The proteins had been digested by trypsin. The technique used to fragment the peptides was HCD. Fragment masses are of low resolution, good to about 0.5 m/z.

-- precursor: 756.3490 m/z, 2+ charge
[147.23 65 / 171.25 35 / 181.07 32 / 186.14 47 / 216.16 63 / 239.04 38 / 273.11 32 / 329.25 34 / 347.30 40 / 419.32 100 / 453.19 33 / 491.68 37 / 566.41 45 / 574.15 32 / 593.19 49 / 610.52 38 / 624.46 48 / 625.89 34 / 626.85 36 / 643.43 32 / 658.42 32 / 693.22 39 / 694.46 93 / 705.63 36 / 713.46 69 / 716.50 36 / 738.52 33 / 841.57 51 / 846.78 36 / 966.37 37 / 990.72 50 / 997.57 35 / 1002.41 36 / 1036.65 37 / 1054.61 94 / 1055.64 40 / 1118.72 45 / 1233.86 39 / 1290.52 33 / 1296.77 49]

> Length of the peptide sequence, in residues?
It has 15 residues.

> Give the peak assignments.
147.23 y1; 419.32 y4; 566.41 y5; 694.46 y6; 841.57 y7; 997.57 y9; 1054.61 y10; 1296.77 y13; 216.16 b2; 273.11 b3; 1055.64 y10 M+1

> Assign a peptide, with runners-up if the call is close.
1. SQGGQGGVM(+15.99)QFGQSK	99%

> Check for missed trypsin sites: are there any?
It has none.

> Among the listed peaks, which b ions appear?
b2 and b3.